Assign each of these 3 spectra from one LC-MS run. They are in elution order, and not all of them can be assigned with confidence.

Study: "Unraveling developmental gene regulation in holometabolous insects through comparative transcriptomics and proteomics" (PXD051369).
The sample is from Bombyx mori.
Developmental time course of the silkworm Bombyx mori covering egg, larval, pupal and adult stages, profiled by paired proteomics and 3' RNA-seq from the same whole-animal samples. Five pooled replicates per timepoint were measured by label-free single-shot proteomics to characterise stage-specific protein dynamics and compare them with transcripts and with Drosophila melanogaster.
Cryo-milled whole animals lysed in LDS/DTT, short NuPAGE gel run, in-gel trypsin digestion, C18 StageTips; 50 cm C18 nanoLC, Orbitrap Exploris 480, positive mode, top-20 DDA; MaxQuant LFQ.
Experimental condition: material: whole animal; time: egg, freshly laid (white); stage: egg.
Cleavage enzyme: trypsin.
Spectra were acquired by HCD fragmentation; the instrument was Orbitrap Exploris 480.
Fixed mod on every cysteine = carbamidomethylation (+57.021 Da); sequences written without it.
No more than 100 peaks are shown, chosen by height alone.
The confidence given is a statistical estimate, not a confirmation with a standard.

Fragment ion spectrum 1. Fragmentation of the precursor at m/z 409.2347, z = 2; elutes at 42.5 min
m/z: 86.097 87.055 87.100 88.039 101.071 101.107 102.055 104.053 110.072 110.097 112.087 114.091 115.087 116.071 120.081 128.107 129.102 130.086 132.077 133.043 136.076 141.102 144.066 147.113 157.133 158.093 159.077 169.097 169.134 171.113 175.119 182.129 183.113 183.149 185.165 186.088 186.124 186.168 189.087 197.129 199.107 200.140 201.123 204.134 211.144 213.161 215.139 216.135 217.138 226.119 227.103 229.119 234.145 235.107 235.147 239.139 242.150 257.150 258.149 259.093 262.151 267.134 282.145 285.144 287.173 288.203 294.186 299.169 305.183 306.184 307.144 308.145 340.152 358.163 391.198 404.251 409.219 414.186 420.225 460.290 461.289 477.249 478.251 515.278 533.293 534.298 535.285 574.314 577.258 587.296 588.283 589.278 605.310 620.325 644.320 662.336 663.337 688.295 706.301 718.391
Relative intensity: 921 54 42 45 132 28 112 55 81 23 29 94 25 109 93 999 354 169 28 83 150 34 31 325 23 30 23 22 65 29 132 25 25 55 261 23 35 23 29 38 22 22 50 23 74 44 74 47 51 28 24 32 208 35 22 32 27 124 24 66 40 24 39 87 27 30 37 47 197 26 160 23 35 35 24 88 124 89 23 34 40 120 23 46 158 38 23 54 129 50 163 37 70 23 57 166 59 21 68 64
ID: VLQGLCK (confidence 95%)
Monoisotopic mass: 816.4528 Da; Precursor error: +2.6 ppm; Precursor neutral mass: 816.455 Da
Matched peaks: 86.097 is imm L/I, 87.100 is imm L/I isotope, 101.071 is imm Q, 101.107 is imm K, 129.102 is y1-H2O, 130.086 is y1-NH3, 133.043 is imm C(cam), 147.113 is y1, 185.165 is a2, 186.168 is a2 isotope, 213.161 is b2, 299.169 is internal LQG, 307.144 is y2, 308.145 is y2 isotope, 420.225 is y3, 477.249 is y4, 478.251 is y4 isotope, 588.283 is y5-NH3, 605.310 is y5, 718.391 is y6

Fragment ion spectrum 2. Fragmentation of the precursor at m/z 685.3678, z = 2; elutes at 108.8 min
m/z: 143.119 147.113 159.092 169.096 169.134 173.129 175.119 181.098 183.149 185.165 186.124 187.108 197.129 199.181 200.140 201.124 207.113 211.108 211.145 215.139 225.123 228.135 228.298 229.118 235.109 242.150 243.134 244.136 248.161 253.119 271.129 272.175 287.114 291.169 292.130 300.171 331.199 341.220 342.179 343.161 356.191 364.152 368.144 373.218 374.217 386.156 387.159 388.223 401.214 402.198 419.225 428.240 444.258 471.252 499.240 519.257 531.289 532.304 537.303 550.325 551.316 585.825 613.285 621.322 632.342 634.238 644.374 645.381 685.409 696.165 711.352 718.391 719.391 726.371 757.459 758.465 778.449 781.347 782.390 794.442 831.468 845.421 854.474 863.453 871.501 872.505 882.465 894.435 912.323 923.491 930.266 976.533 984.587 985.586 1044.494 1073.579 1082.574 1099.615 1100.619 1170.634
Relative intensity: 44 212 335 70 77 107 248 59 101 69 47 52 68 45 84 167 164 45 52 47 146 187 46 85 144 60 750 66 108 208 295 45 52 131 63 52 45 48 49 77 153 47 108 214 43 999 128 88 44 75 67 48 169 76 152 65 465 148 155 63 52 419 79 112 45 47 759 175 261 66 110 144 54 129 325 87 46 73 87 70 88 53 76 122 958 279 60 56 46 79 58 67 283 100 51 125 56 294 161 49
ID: unassigned
Precursor neutral mass: 1368.721 Da

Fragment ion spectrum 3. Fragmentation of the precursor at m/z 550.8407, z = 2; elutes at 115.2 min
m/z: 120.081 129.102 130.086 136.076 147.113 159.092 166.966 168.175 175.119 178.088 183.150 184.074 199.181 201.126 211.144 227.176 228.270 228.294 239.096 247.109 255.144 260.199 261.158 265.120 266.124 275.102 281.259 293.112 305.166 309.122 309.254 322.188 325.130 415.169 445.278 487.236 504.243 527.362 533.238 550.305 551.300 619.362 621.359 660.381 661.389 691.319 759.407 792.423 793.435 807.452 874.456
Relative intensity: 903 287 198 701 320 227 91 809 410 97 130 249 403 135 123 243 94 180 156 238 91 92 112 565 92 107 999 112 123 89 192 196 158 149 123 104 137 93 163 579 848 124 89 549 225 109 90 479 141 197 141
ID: no reliable match
Precursor neutral mass: 1099.667 Da